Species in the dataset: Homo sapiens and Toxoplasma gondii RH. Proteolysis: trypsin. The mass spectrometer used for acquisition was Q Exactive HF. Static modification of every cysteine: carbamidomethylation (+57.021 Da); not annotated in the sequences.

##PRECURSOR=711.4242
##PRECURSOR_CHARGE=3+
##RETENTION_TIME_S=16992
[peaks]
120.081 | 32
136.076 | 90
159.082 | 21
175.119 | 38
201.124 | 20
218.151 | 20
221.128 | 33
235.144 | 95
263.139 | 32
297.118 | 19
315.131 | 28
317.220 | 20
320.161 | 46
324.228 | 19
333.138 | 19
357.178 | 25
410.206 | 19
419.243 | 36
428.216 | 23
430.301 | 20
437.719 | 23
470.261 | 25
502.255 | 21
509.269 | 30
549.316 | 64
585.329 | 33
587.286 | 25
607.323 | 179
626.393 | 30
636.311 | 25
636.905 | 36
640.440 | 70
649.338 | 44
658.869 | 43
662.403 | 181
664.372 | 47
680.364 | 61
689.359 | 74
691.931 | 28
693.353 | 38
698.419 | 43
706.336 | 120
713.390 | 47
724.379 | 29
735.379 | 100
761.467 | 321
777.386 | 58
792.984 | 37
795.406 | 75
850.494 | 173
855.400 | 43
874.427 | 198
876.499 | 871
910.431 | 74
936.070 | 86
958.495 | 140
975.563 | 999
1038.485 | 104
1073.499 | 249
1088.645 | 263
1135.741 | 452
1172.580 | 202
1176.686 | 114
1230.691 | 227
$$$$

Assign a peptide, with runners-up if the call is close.
VYGIDLAQHPTLALPLLVAK 0.99

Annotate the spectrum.
immonium Y = 136.08; y2-NH3 = 201.12; y2 = 218.15; a2 = 235.14; b2 = 263.14; y3 = 317.22; b3 = 320.16; y4 = 430.30; y12²⁺ = 636.91; y6 = 640.44; y13-H2O²⁺ = 691.93; y15²⁺ = 792.98; y16²⁺ = 850.49; y11 = 1135.74
Probably mixed in: ASSSLVDVINFLR (2+), giving y1 = 175.12; b4 = 333.14; y4 = 549.32; y5 = 662.40; y6 = 761.47; y7 = 876.50; y8 = 975.56; y9 = 1088.65